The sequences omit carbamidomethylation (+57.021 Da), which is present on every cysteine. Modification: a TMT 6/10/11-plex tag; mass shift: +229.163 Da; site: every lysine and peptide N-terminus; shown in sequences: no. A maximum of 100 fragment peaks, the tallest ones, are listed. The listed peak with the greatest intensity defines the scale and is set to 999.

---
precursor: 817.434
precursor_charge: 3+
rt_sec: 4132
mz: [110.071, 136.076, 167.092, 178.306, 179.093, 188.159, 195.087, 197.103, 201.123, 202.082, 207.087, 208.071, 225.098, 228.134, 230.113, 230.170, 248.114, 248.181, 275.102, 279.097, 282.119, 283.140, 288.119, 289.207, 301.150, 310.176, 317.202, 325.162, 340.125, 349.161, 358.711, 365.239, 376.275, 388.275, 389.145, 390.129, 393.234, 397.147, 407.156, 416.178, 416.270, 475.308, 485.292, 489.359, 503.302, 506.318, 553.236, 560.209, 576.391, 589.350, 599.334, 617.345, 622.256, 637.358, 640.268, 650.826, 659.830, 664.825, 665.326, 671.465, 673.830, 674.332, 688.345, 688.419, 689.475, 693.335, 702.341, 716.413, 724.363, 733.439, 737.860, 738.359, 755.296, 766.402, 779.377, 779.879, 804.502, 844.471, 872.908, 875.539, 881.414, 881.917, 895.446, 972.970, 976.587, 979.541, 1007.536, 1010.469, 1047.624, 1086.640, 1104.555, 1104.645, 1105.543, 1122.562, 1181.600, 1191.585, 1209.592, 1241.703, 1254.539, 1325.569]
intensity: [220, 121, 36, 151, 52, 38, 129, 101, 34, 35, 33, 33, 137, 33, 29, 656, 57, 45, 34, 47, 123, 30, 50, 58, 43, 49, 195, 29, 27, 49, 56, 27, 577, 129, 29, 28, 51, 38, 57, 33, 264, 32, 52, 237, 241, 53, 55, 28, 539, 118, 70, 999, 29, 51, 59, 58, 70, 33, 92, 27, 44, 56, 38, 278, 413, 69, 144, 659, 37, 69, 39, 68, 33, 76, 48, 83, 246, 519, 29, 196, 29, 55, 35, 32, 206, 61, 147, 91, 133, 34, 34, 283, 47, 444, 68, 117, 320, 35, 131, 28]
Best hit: SVSNVQYDSHGATADISLK
Est. probability: 0.99
Monoisotopic mass: 2449.2855 Da
Explained intensity: 85%
Bonds covered: 18 of 18
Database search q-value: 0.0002
Protein match: Sucrase-isomaltase, intestinal (Mgam, A0A571BF69)
Precursor neutral mass: 2449.280 Da
Interpreted peaks: 110.071 = imm. H, 136.076 = imm. Y, 167.092 = int(HG-CO), 195.087 = int(HG), 197.103 = int(SH-CO), 201.123 = int(IS), 202.082 = int(SN), 207.087 = int(SH-H2O), 225.098 = int(SH), 228.134 = int(VQ), 230.113 = int(GAT), 230.170 = intact tag, 279.097 = int(YD), 282.119 = int(SHG), 283.140 = int(VSN-H2O), 288.119 = int(TAD), 289.207 = a1, 301.150 = int(VSN), 317.202 = b1, 340.125 = int(DSH), 376.275 = y1, 388.275 = a2, 397.147 = int(DSHG), 407.156 = int(QYD), 416.270 = b2, 475.308 = a3, 485.292 = b3-H2O, 489.359 = y2, 503.302 = b3, 576.391 = y3, 589.350 = a4, 599.334 = b4-H2O, 617.345 = b4, 664.825 = b10-H2O²⁺, 671.465 = y4-H2O, 673.830 = b10²⁺, 674.332 = b10²⁺ M+1, 688.419 = a5, 689.475 = y4, 693.335 = b11-H2O²⁺, 702.341 = b11²⁺, 716.413 = b5, 737.860 = b12²⁺, 738.359 = b12²⁺ M+1, 779.377 = b13-H2O²⁺, 779.879 = b13-H2O²⁺ M+1, 804.502 = y5, 844.471 = b6, 872.908 = b15-NH3²⁺, 875.539 = y6, 881.414 = b15²⁺, 881.917 = b15²⁺ M+1, 976.587 = y7, 979.541 = a7, 1007.536 = b7, 1047.624 = y8, 1086.640 = y9-H2O, 1104.555 = b8-H2O, 1104.645 = y9, 1105.543 = b8-NH3, 1122.562 = b8, 1181.600 = a9, 1191.585 = b9-H2O, 1209.592 = b9, 1241.703 = y10

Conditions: Taxon: Mus musculus. Experimental condition: material: jejunal tissue. Protease: trypsin. Instrument: Orbitrap Fusion Lumos; fragmentation: HCD.